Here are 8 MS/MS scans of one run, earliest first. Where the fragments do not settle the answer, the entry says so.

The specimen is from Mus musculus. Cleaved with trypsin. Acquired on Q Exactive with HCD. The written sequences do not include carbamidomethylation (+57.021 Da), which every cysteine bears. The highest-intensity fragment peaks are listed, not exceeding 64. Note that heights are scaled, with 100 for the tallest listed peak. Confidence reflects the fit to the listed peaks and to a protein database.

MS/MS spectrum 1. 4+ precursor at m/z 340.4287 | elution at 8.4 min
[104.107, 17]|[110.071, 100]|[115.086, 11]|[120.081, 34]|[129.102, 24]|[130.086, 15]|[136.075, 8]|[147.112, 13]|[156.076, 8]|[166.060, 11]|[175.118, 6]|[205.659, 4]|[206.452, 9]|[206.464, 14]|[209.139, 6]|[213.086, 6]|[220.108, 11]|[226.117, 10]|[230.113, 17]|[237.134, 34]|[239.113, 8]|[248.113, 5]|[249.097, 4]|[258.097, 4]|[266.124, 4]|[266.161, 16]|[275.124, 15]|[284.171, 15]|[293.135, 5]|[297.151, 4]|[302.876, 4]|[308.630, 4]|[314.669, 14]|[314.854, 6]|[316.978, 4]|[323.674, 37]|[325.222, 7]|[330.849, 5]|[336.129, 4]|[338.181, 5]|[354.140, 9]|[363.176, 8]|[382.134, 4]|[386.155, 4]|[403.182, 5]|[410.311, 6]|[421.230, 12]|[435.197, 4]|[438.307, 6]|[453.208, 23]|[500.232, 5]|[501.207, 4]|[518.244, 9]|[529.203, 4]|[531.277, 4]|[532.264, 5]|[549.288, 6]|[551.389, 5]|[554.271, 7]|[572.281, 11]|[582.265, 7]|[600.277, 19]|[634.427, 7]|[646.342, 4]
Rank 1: VHTDFIPQHHK (confidence 99%)
Ions assigned:
[104.107, 17] (unassigned)|[110.071, 100] (imm(H))|[115.086, 11] (unassigned)|[120.081, 34] (imm(F))|[129.102, 24] (y1-H2O)|[130.086, 15] (y1-NH3)|[136.075, 8] (unassigned)|[147.112, 13] (y1)|[156.076, 8] (unassigned)|[166.060, 11] (unassigned)|[175.118, 6] (unassigned)|[205.659, 4] (unassigned)|[206.452, 9] (unassigned)|[206.464, 14] (unassigned)|[209.139, 6] (a2)|[213.086, 6] (unassigned)|[220.108, 11] (unassigned)|[226.117, 10] (int PQ)|[230.113, 17] (unassigned)|[237.134, 34] (b2)|[239.113, 8] (int HT)|[248.113, 5] (unassigned)|[249.097, 4] (unassigned)|[258.097, 4] (unassigned)|[266.124, 4] (int QH)|[266.161, 16] (y2-H2O)|[275.124, 15] (int HH)|[284.171, 15] (y2)|[293.135, 5] (unassigned)|[297.151, 4] (unassigned)|[302.876, 4] (unassigned)|[308.630, 4] (unassigned)|[314.669, 14] (unassigned)|[314.854, 6] (unassigned)|[316.978, 4] (unassigned)|[323.674, 37] (y5++)|[325.222, 7] (unassigned)|[330.849, 5] (unassigned)|[336.129, 4] (int HTD-H2O)|[338.181, 5] (b3)|[354.140, 9] (int HTD)|[363.176, 8] (int PQH)|[382.134, 4] (unassigned)|[386.155, 4] (unassigned)|[403.182, 5] (int QHH)|[410.311, 6] (unassigned)|[421.230, 12] (y3)|[435.197, 4] (b4-H2O)|[438.307, 6] (unassigned)|[453.208, 23] (b4)|[500.232, 5] (int PQHH)|[501.207, 4] (int HTDF)|[518.244, 9] (unassigned)|[529.203, 4] (unassigned)|[531.277, 4] (y4-H2O)|[532.264, 5] (y4-NH3)|[549.288, 6] (y4)|[551.389, 5] (unassigned)|[554.271, 7] (unassigned)|[572.281, 11] (a5)|[582.265, 7] (b5-H2O)|[600.277, 19] (b5)|[634.427, 7] (unassigned)|[646.342, 4] (y5)

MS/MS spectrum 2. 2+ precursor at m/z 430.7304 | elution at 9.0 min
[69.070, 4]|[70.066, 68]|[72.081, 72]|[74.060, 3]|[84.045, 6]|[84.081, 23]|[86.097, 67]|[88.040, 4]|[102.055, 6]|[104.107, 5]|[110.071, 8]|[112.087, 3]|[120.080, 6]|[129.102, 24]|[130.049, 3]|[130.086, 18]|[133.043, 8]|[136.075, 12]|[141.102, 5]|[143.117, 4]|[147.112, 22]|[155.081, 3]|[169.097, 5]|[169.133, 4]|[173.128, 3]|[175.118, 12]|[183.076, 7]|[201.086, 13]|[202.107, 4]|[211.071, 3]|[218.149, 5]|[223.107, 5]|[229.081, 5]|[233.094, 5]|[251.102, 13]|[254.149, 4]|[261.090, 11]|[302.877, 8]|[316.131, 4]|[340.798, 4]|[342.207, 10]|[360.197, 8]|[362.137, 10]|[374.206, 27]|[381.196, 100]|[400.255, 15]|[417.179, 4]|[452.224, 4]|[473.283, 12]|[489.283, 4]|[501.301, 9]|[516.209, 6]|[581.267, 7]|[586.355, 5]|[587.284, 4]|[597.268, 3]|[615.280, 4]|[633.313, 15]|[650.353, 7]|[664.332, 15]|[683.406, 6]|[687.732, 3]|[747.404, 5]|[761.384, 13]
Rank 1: VPM[+31.9898]TPGVK (confidence 90%)
Ions assigned:
[69.070, 4] (unassigned)|[70.066, 68] (imm(P))|[72.081, 72] (imm(V))|[74.060, 3] (imm(T))|[84.045, 6] (unassigned)|[84.081, 23] (imm(K-NH3))|[86.097, 67] (unassigned)|[88.040, 4] (unassigned)|[102.055, 6] (unassigned)|[104.107, 5] (unassigned)|[110.071, 8] (unassigned)|[112.087, 3] (unassigned)|[120.080, 6] (unassigned)|[129.102, 24] (y1-H2O)|[130.049, 3] (unassigned)|[130.086, 18] (y1-NH3)|[133.043, 8] (unassigned)|[136.075, 12] (unassigned)|[141.102, 5] (unassigned)|[143.117, 4] (unassigned)|[147.112, 22] (y1)|[155.081, 3] (int PG)|[169.097, 5] (unassigned)|[169.133, 4] (a2)|[173.128, 3] (unassigned)|[175.118, 12] (unassigned)|[183.076, 7] (unassigned)|[201.086, 13] (unassigned)|[202.107, 4] (unassigned)|[211.071, 3] (unassigned)|[218.149, 5] (unassigned)|[223.107, 5] (unassigned)|[229.081, 5] (unassigned)|[233.094, 5] (int PM[+31.9898]-CO)|[251.102, 13] (unassigned)|[254.149, 4] (int PGV)|[261.090, 11] (int PM[+31.9898])|[302.877, 8] (unassigned)|[316.131, 4] (unassigned)|[340.798, 4] (unassigned)|[342.207, 10] (unassigned)|[360.197, 8] (unassigned)|[362.137, 10] (int PM[+31.9898]T)|[374.206, 27] (unassigned)|[381.196, 100] (y7++)|[400.255, 15] (y4)|[417.179, 4] (unassigned)|[452.224, 4] (unassigned)|[473.283, 12] (unassigned)|[489.283, 4] (unassigned)|[501.301, 9] (y5)|[516.209, 6] (int PM[+31.9898]TPG)|[581.267, 7] (unassigned)|[586.355, 5] (unassigned)|[587.284, 4] (a6)|[597.268, 3] (b6-H2O)|[615.280, 4] (b6)|[633.313, 15] (unassigned)|[650.353, 7] (unassigned)|[664.332, 15] (y6)|[683.406, 6] (unassigned)|[687.732, 3] (unassigned)|[747.404, 5] (unassigned)|[761.384, 13] (y7)

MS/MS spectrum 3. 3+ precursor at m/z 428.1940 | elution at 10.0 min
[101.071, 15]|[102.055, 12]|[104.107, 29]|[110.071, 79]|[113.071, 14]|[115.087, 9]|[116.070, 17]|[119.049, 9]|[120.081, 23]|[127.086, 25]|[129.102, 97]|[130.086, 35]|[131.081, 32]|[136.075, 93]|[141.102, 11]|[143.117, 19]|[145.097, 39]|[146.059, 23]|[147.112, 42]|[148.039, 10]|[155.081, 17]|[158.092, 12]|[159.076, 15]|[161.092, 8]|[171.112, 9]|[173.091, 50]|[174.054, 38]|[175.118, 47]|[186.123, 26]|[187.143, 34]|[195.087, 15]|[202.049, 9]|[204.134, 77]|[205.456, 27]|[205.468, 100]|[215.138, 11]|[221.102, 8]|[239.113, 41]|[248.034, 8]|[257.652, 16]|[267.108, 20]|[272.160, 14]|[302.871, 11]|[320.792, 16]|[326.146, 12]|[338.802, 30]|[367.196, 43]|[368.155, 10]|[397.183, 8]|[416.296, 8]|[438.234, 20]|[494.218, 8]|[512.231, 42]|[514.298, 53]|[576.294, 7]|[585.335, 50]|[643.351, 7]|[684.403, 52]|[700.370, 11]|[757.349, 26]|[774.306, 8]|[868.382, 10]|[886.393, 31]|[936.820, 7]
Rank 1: ASTHETW[+31.9898]AYGK (confidence 90%)
Ions assigned:
[101.071, 15] (unassigned)|[102.055, 12] (imm(E))|[104.107, 29] (unassigned)|[110.071, 79] (imm(H))|[113.071, 14] (unassigned)|[115.087, 9] (unassigned)|[116.070, 17] (unassigned)|[119.049, 9] (unassigned)|[120.081, 23] (unassigned)|[127.086, 25] (unassigned)|[129.102, 97] (y1-H2O)|[130.086, 35] (y1-NH3)|[131.081, 32] (a2)|[136.075, 93] (imm(Y))|[141.102, 11] (unassigned)|[143.117, 19] (unassigned)|[145.097, 39] (unassigned)|[146.059, 23] (unassigned)|[147.112, 42] (y1)|[148.039, 10] (unassigned)|[155.081, 17] (unassigned)|[158.092, 12] (unassigned)|[159.076, 15] (b2)|[161.092, 8] (unassigned)|[171.112, 9] (unassigned)|[173.091, 50] (unassigned)|[174.054, 38] (unassigned)|[175.118, 47] (unassigned)|[186.123, 26] (y2-H2O)|[187.143, 34] (unassigned)|[195.087, 15] (unassigned)|[202.049, 9] (unassigned)|[204.134, 77] (y2)|[205.456, 27] (unassigned)|[205.468, 100] (unassigned)|[215.138, 11] (unassigned)|[221.102, 8] (unassigned)|[239.113, 41] (unassigned)|[248.034, 8] (unassigned)|[257.652, 16] (unassigned)|[267.108, 20] (unassigned)|[272.160, 14] (unassigned)|[302.871, 11] (unassigned)|[320.792, 16] (unassigned)|[326.146, 12] (int STH)|[338.802, 30] (unassigned)|[367.196, 43] (y3)|[368.155, 10] (int THE)|[397.183, 8] (b4)|[416.296, 8] (unassigned)|[438.234, 20] (y4)|[494.218, 8] (unassigned)|[512.231, 42] (y8++)|[514.298, 53] (unassigned)|[576.294, 7] (unassigned)|[585.335, 50] (unassigned)|[643.351, 7] (unassigned)|[684.403, 52] (unassigned)|[700.370, 11] (unassigned)|[757.349, 26] (y6)|[774.306, 8] (unassigned)|[868.382, 10] (y7-H2O)|[886.393, 31] (y7)|[936.820, 7] (unassigned)

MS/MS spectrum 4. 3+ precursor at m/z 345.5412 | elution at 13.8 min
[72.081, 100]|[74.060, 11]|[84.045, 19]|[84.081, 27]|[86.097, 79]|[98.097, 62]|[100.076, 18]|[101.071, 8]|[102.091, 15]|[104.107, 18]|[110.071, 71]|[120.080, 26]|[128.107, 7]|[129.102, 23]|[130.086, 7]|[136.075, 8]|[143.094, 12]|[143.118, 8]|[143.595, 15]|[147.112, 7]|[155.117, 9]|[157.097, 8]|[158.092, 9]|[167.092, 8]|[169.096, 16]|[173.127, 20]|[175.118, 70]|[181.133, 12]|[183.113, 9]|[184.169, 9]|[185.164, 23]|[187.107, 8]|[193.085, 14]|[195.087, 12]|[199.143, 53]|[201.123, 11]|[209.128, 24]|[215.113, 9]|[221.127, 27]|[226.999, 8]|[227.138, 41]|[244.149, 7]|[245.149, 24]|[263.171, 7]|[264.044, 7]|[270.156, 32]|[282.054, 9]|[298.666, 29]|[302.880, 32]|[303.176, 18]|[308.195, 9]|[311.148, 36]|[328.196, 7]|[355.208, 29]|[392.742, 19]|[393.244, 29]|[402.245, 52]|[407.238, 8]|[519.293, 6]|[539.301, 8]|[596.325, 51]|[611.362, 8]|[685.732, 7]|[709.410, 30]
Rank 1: [+26.0157]-VTVLGHVQR (confidence 80%); or something else (confidence 20%)
Ions assigned:
[72.081, 100] (imm(V))|[74.060, 11] (imm(T))|[84.045, 19] (imm(Q-NH3))|[84.081, 27] (unassigned)|[86.097, 79] (imm(L/I))|[98.097, 62] (a1)|[100.076, 18] (unassigned)|[101.071, 8] (imm(Q))|[102.091, 15] (unassigned)|[104.107, 18] (unassigned)|[110.071, 71] (imm(H))|[120.080, 26] (unassigned)|[128.107, 7] (unassigned)|[129.102, 23] (unassigned)|[130.086, 7] (unassigned)|[136.075, 8] (unassigned)|[143.094, 12] (unassigned)|[143.118, 8] (unassigned)|[143.595, 15] (unassigned)|[147.112, 7] (unassigned)|[155.117, 9] (unassigned)|[157.097, 8] (unassigned)|[158.092, 9] (y1-NH3)|[167.092, 8] (int GH-CO)|[169.096, 16] (unassigned)|[173.127, 20] (int TV-CO)|[175.118, 70] (y1)|[181.133, 12] (unassigned)|[183.113, 9] (int TV-H2O)|[184.169, 9] (unassigned)|[185.164, 23] (unassigned)|[187.107, 8] (unassigned)|[193.085, 14] (unassigned)|[195.087, 12] (int GH)|[199.143, 53] (a2)|[201.123, 11] (int TV)|[209.128, 24] (b2-H2O)|[215.113, 9] (unassigned)|[221.127, 27] (unassigned)|[226.999, 8] (unassigned)|[227.138, 41] (b2)|[244.149, 7] (unassigned)|[245.149, 24] (unassigned)|[263.171, 7] (unassigned)|[264.044, 7] (unassigned)|[270.156, 32] (y4++)|[282.054, 9] (unassigned)|[298.666, 29] (y5++)|[302.880, 32] (unassigned)|[303.176, 18] (y2)|[308.195, 9] (b3-H2O)|[311.148, 36] (unassigned)|[328.196, 7] (unassigned)|[355.208, 29] (y6++)|[392.742, 19] (unassigned)|[393.244, 29] (unassigned)|[402.245, 52] (y3)|[407.238, 8] (int VLGH)|[519.293, 6] (unassigned)|[539.301, 8] (y4)|[596.325, 51] (y5)|[611.362, 8] (unassigned)|[685.732, 7] (unassigned)|[709.410, 30] (y6)

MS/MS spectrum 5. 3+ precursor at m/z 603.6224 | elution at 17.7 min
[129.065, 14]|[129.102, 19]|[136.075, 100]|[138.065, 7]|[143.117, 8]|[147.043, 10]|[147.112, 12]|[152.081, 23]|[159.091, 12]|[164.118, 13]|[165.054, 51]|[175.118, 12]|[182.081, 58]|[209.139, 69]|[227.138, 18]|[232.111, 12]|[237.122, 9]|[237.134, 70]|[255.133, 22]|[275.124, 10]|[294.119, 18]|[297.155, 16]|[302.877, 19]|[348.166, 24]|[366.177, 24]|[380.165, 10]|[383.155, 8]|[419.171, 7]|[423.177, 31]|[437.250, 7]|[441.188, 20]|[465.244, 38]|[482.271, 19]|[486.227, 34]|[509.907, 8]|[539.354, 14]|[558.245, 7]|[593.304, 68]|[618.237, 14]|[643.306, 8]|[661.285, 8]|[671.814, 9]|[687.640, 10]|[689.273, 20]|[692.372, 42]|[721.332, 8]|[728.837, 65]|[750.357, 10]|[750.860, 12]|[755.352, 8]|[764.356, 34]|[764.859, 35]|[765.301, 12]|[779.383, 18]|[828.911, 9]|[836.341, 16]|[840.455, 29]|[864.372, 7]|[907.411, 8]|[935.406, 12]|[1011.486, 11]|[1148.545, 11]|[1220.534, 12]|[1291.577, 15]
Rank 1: GRCGGGGYGIHGRGFGSR with an M+1 precursor (confidence 50%); or something else (confidence 50%)
Ions assigned:
[129.065, 14] (unassigned)|[129.102, 19] (unassigned)|[136.075, 100] (imm(Y))|[138.065, 7] (unassigned)|[143.117, 8] (unassigned)|[147.043, 10] (unassigned)|[147.112, 12] (unassigned)|[152.081, 23] (unassigned)|[159.091, 12] (unassigned)|[164.118, 13] (unassigned)|[165.054, 51] (unassigned)|[175.118, 12] (y1)|[182.081, 58] (unassigned)|[209.139, 69] (unassigned)|[227.138, 18] (unassigned)|[232.111, 12] (unassigned)|[237.122, 9] (unassigned)|[237.134, 70] (unassigned)|[255.133, 22] (unassigned)|[275.124, 10] (unassigned)|[294.119, 18] (unassigned)|[297.155, 16] (unassigned)|[302.877, 19] (unassigned)|[348.166, 24] (unassigned)|[366.177, 24] (unassigned)|[380.165, 10] (unassigned)|[383.155, 8] (b8++)|[419.171, 7] (unassigned)|[423.177, 31] (unassigned)|[437.250, 7] (unassigned)|[441.188, 20] (unassigned)|[465.244, 38] (unassigned)|[482.271, 19] (unassigned)|[486.227, 34] (unassigned)|[509.907, 8] (unassigned)|[539.354, 14] (unassigned)|[558.245, 7] (unassigned)|[593.304, 68] (unassigned)|[618.237, 14] (unassigned)|[643.306, 8] (b13++)|[661.285, 8] (unassigned)|[671.814, 9] (b14++)|[687.640, 10] (unassigned)|[689.273, 20] (unassigned)|[692.372, 42] (unassigned)|[721.332, 8] (unassigned)|[728.837, 65] (unassigned)|[750.357, 10] (unassigned)|[750.860, 12] (unassigned)|[755.352, 8] (unassigned)|[764.356, 34] (unassigned)|[764.859, 35] (b16-H2O++)|[765.301, 12] (b8)|[779.383, 18] (unassigned)|[828.911, 9] (unassigned)|[836.341, 16] (unassigned)|[840.455, 29] (unassigned)|[864.372, 7] (unassigned)|[907.411, 8] (a10)|[935.406, 12] (b10)|[1011.486, 11] (unassigned)|[1148.545, 11] (unassigned)|[1220.534, 12] (unassigned)|[1291.577, 15] (unassigned)

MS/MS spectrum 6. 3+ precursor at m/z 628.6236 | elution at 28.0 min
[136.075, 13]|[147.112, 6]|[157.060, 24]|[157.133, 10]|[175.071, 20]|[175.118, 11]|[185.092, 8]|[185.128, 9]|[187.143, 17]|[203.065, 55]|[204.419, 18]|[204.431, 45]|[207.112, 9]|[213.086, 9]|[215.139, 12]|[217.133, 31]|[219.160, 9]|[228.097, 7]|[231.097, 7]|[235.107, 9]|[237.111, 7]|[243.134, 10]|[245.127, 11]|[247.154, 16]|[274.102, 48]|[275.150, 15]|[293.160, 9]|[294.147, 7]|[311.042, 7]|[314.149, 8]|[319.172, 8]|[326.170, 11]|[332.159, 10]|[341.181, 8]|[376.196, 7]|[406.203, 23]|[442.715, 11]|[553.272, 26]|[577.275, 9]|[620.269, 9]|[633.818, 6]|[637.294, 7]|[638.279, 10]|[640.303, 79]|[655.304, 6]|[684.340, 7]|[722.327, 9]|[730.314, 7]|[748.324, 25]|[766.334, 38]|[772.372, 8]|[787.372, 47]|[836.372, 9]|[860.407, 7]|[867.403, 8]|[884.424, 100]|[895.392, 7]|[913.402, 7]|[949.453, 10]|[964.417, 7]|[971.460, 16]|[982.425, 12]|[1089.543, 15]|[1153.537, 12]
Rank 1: [+43.0058]-LHTQDQFSPFSFSSGR (confidence 85%); or something else (confidence 15%)
Ions assigned:
[136.075, 13] (unassigned)|[147.112, 6] (unassigned)|[157.060, 24] (int SS-H2O)|[157.133, 10] (unassigned)|[175.071, 20] (int SS)|[175.118, 11] (y1)|[185.092, 8] (int SP)|[185.128, 9] (unassigned)|[187.143, 17] (unassigned)|[203.065, 55] (unassigned)|[204.419, 18] (unassigned)|[204.431, 45] (unassigned)|[207.112, 9] (int FS-CO)|[213.086, 9] (unassigned)|[215.139, 12] (unassigned)|[217.133, 31] (int PF-CO)|[219.160, 9] (unassigned)|[228.097, 7] (unassigned)|[231.097, 7] (unassigned)|[235.107, 9] (int FS)|[237.111, 7] (unassigned)|[243.134, 10] (unassigned)|[245.127, 11] (int PF)|[247.154, 16] (unassigned)|[274.102, 48] (unassigned)|[275.150, 15] (unassigned)|[293.160, 9] (unassigned)|[294.147, 7] (unassigned)|[311.042, 7] (unassigned)|[314.149, 8] (int FSP-H2O)|[319.172, 8] (y3)|[326.170, 11] (unassigned)|[332.159, 10] (int FSP)|[341.181, 8] (unassigned)|[376.196, 7] (unassigned)|[406.203, 23] (y4)|[442.715, 11] (y8++)|[553.272, 26] (y5)|[577.275, 9] (unassigned)|[620.269, 9] (unassigned)|[633.818, 6] (unassigned)|[637.294, 7] (unassigned)|[638.279, 10] (unassigned)|[640.303, 79] (y6)|[655.304, 6] (unassigned)|[684.340, 7] (unassigned)|[722.327, 9] (unassigned)|[730.314, 7] (unassigned)|[748.324, 25] (unassigned)|[766.334, 38] (unassigned)|[772.372, 8] (unassigned)|[787.372, 47] (y7)|[836.372, 9] (unassigned)|[860.407, 7] (unassigned)|[867.403, 8] (y8-NH3)|[884.424, 100] (y8)|[895.392, 7] (unassigned)|[913.402, 7] (unassigned)|[949.453, 10] (unassigned)|[964.417, 7] (unassigned)|[971.460, 16] (y9)|[982.425, 12] (b8-H2O)|[1089.543, 15] (unassigned)|[1153.537, 12] (unassigned)

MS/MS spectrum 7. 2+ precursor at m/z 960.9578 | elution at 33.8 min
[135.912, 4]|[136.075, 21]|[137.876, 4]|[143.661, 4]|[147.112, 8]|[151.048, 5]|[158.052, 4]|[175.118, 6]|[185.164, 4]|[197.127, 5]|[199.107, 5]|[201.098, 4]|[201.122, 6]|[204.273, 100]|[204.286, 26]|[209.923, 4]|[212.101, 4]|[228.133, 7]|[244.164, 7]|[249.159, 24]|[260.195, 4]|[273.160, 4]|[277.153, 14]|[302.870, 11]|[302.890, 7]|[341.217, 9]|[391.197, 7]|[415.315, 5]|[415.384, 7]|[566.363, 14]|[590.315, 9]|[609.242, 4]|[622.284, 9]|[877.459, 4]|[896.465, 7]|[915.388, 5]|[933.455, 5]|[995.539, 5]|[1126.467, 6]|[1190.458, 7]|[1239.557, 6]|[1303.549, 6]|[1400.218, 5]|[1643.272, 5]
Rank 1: LYLNLLEM[+15.9949]EYSCDLK with an M+1 precursor (confidence 80%); or LYLN[+0.9840]LLEM[+15.9949]EYSCDLK (confidence 5%); or something else (confidence 15%)
Ions assigned for the leading candidate:
[135.912, 4] (unassigned)|[136.075, 21] (imm(Y))|[137.876, 4] (unassigned)|[143.661, 4] (unassigned)|[147.112, 8] (y1)|[151.048, 5] (unassigned)|[158.052, 4] (unassigned)|[175.118, 6] (unassigned)|[185.164, 4] (unassigned)|[197.127, 5] (unassigned)|[199.107, 5] (unassigned)|[201.098, 4] (unassigned)|[201.122, 6] (unassigned)|[204.273, 100] (unassigned)|[204.286, 26] (unassigned)|[209.923, 4] (unassigned)|[212.101, 4] (unassigned)|[228.133, 7] (unassigned)|[244.164, 7] (unassigned)|[249.159, 24] (a2)|[260.195, 4] (y2)|[273.160, 4] (unassigned)|[277.153, 14] (b2)|[302.870, 11] (unassigned)|[302.890, 7] (unassigned)|[341.217, 9] (int LNL)|[391.197, 7] (int YLN)|[415.315, 5] (unassigned)|[415.384, 7] (unassigned)|[566.363, 14] (unassigned)|[590.315, 9] (unassigned)|[609.242, 4] (unassigned)|[622.284, 9] (y5)|[877.459, 4] (unassigned)|[896.465, 7] (unassigned)|[915.388, 5] (unassigned)|[933.455, 5] (unassigned)|[995.539, 5] (unassigned)|[1126.467, 6] (y9-CH4SO)|[1190.458, 7] (y9)|[1239.557, 6] (y10-CH4SO)|[1303.549, 6] (y10)|[1400.218, 5] (unassigned)|[1643.272, 5] (unassigned)

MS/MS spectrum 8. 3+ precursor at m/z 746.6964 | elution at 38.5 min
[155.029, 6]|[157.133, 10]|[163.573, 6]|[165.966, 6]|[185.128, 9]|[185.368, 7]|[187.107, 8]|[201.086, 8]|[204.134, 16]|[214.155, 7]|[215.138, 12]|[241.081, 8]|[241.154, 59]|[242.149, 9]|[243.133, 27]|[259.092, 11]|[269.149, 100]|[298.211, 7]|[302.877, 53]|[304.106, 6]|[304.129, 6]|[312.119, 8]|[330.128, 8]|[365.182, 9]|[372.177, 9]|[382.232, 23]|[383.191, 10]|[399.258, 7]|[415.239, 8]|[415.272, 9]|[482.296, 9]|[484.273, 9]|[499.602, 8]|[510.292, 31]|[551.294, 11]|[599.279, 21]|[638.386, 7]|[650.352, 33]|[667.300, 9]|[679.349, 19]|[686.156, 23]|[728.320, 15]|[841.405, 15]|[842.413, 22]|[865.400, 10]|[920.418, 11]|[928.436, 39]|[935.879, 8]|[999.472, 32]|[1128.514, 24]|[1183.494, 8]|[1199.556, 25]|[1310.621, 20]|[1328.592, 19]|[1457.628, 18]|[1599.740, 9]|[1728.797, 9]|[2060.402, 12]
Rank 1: [+26.0157]-LELQSALEEAEASLEHEEGK (confidence 90%)
Ions assigned:
[155.029, 6] (unassigned)|[157.133, 10] (int AL-CO)|[163.573, 6] (unassigned)|[165.966, 6] (unassigned)|[185.128, 9] (int AL)|[185.368, 7] (unassigned)|[187.107, 8] (y2-NH3)|[201.086, 8] (int EA)|[204.134, 16] (y2)|[214.155, 7] (int LQ-CO)|[215.138, 12] (int EL-CO)|[241.081, 8] (int EE-H2O)|[241.154, 59] (a2)|[242.149, 9] (int LQ)|[243.133, 27] (int EL)|[259.092, 11] (int EE)|[269.149, 100] (b2)|[298.211, 7] (unassigned)|[302.877, 53] (unassigned)|[304.106, 6] (unassigned)|[304.129, 6] (unassigned)|[312.119, 8] (int EEA-H2O)|[330.128, 8] (int EEA)|[365.182, 9] (unassigned)|[372.177, 9] (int LEE)|[382.232, 23] (b3)|[383.191, 10] (unassigned)|[399.258, 7] (unassigned)|[415.239, 8] (unassigned)|[415.272, 9] (unassigned)|[482.296, 9] (a4)|[484.273, 9] (unassigned)|[499.602, 8] (unassigned)|[510.292, 31] (b4)|[551.294, 11] (unassigned)|[599.279, 21] (y5)|[638.386, 7] (unassigned)|[650.352, 33] (b6-H2O)|[667.300, 9] (unassigned)|[679.349, 19] (unassigned)|[686.156, 23] (unassigned)|[728.320, 15] (y6)|[841.405, 15] (y7)|[842.413, 22] (unassigned)|[865.400, 10] (unassigned)|[920.418, 11] (y17-NH3++)|[928.436, 39] (y8)|[935.879, 8] (unassigned)|[999.472, 32] (y9)|[1128.514, 24] (y10)|[1183.494, 8] (unassigned)|[1199.556, 25] (y11)|[1310.621, 20] (unassigned)|[1328.592, 19] (y12)|[1457.628, 18] (y13)|[1599.740, 9] (unassigned)|[1728.797, 9] (y16)|[2060.402, 12] (unassigned)